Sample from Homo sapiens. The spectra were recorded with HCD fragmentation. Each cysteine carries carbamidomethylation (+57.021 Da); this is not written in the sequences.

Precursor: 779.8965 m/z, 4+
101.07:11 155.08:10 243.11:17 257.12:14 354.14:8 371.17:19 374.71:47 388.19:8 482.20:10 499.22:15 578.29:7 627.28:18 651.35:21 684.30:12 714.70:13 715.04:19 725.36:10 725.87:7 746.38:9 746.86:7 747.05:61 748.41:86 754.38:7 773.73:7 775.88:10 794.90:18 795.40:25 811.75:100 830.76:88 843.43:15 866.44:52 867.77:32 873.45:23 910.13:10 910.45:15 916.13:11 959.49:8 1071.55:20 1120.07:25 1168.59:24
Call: GGQQQQGPPPPQGKPQGPPQQGGHPPPPQGR
Conf.: fairly confident, 90%
Mods: none
Calculated mass: 3115.5449 Da
Precursor error: +3.9 ppm
Share of listed intensity explained: 75%
Observed mass: 3115.557 Da
Fragment assignments:
101.07 11 Q immonium
155.08 10 internal-GP
243.11 17 b_3
257.12 14 internal-QQ
354.14 8 b_4-NH3
371.17 19 b_4
374.71 47 y_7++
388.19 8 n/a
482.20 10 b_5-NH3
499.22 15 b_5
578.29 7 n/a
627.28 18 b_6
651.35 21 y_6
684.30 12 n/a
714.70 13 y_21+++
715.04 19 n/a
725.36 10 n/a
725.87 7 n/a
746.38 9 n/a
746.86 7 n/a
747.05 61 y_22+++
748.41 86 y_7
754.38 7 n/a
773.73 7 n/a
775.88 10 n/a
794.90 18 n/a
795.40 25 n/a
811.75 100 y_24+++
830.76 88 y_25+++
843.43 15 n/a
866.44 52 y_17++
867.77 32 n/a
873.45 23 y_26+++
910.13 10 n/a
910.45 15 n/a
916.13 11 y_27+++
959.49 8 n/a
1071.55 20 y_21++
1120.07 25 y_22++
1168.59 24 y_23++